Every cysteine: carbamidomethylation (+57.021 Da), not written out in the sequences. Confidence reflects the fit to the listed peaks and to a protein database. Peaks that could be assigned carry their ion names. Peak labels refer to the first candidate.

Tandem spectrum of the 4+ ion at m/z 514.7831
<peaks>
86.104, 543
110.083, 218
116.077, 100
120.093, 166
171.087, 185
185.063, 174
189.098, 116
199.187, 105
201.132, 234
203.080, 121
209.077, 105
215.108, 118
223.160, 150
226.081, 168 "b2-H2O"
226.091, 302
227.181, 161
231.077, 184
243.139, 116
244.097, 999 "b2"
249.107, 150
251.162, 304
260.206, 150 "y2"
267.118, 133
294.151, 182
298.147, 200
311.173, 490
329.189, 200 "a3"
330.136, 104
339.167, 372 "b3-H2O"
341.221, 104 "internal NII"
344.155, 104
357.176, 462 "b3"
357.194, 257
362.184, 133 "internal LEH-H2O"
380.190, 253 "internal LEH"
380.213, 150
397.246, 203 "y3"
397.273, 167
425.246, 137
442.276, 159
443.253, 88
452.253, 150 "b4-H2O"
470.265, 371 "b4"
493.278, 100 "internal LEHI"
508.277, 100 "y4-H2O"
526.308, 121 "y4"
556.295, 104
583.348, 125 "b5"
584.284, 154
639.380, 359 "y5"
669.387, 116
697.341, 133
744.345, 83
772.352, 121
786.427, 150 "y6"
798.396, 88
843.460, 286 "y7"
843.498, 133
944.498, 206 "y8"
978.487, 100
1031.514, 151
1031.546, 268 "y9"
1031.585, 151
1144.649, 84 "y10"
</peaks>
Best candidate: ENIIIVDDLSTGFLEHIK
Estimated confidence: 0.50
Other possibilities: ENIIIVDDLSTGFLEHLK 0.50
Neutral mass: 2055.103 Da

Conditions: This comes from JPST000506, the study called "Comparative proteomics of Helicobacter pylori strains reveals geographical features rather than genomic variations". Enzyme: trypsin.